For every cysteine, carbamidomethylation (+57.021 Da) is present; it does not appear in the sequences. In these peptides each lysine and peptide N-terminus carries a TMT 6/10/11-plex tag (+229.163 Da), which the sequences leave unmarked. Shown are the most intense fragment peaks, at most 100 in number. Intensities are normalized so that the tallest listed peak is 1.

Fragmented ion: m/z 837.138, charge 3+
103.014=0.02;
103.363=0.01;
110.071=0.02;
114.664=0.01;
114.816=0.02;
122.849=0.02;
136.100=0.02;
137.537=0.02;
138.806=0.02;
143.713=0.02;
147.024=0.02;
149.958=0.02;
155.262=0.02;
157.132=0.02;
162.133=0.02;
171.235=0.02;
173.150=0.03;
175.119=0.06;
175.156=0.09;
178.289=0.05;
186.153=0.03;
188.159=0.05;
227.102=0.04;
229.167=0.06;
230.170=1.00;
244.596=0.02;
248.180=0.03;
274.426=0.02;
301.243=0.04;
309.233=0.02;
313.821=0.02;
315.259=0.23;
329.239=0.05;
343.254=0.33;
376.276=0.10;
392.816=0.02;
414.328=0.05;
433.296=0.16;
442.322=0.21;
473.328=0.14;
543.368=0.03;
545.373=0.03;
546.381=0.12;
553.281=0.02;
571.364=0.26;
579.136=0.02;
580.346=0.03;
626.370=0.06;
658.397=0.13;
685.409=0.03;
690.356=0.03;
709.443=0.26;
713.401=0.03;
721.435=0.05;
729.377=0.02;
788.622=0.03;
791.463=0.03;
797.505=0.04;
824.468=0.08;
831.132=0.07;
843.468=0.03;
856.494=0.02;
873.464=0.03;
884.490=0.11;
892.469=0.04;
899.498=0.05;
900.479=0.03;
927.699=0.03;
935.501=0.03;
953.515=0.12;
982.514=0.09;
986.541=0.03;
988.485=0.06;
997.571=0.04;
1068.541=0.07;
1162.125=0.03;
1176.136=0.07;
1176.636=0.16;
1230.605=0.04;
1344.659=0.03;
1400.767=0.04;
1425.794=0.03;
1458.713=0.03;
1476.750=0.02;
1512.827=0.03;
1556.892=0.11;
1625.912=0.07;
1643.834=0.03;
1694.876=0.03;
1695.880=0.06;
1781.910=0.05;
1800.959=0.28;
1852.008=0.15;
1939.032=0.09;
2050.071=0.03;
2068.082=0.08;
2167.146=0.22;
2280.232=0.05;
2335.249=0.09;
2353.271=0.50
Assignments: 376.276: y1, 433.296: y2, 546.381: y3, 709.443: y4, 824.468: y5, 953.515: y6, 1068.541: y7, 1425.794: y8, 713.401: y8++, 1512.827: y9, 1625.912: y10, 1852.008: y12, 1939.032: y13, 2068.082: y14, 2167.146: y15, 343.254: b1, 442.322: b2, 571.364: b3, 658.397: b4, 884.490: b6, 997.571: b7, 721.435: b9++, 1556.892: b10, 843.468: b11++, 1800.959: b12, 982.514: b13++, 935.501: y6-H2O, 2050.071: y14-H2O, 892.469: b12-NH3++, 315.259: a1, 414.328: a2, 543.368: a3, 856.494: a6, 831.132: precursor-H2O+++, 227.102: int(PE), 899.498: int(PELSKD), 230.170: intact tag
Putative peptide: IVESPELSKDEDYLGK
Confidence in the match: 99%
Mods: only the fixed ones
Calculated mass: 2508.3932 Da
Matched intensity: 63%
Backbone bonds with an ion: 14 of 15
Protein: SEC23-interacting protein (Sec23ip, G3X928)
Position in protein: 921-936
Measured neutral mass: 2508.392 Da
Order taken from the database: P5-E6

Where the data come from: Organism(s): Mus musculus. The sample: strain: C57BL/6J; genotype: wild type. The enzyme used for digestion was trypsin. The instrument used was Orbitrap Fusion Lumos.